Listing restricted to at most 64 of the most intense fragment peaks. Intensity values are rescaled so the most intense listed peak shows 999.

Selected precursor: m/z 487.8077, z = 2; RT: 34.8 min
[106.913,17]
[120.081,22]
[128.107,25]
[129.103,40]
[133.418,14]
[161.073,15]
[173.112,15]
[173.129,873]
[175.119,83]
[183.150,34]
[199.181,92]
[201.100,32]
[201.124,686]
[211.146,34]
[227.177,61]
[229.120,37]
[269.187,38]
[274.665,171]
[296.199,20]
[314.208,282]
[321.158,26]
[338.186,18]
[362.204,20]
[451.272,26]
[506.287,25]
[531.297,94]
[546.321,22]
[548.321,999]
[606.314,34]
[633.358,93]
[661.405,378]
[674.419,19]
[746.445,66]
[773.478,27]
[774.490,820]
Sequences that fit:
#1 SILLPLYR [firm, 99%]
Mods: none
Molecular formula: C47H79N11O11
Monoisotopic mass: 973.5961 Da
Precursor mass error: +4.9 ppm
Matched intensity: 89%
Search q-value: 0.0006
Protein: Uroporphyrinogen decarboxylase (SAMN02745219_03403, A0A1M6MDD7)
Residues: 160-167
Neutral mass: 973.601 Da
Annotation:
* 173.129 = a2+
* 175.119 = y1+
* 183.150 = int LP-CO
* 199.181 = int IL-CO
* 201.124 = b2+
* 211.146 = int LP
* 227.177 = int IL
* 274.665 = y4++
* 296.199 = b3-H2O+
* 314.208 = b3+
* 321.158 = y2-NH3+
* 338.186 = y2+
* 451.272 = y3+
* 531.297 = y4-NH3+
* 548.321 = y4+
* 661.405 = y5+
* 774.490 = y6+

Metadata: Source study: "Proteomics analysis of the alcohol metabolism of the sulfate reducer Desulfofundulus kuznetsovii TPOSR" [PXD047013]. The sample was sourced from Desulfofundulus sp. TPOSR. Conditions of this sample: strain: TPOSR (DSM 110707); genome: GCF_011393055.1; material: cells; treatment: lactate (20 mM) as electron donor; time: mid-exponential phase. Proteins were proteolysed with trypsin. Spectra from Orbitrap Exploris 480, fragmentation method HCD.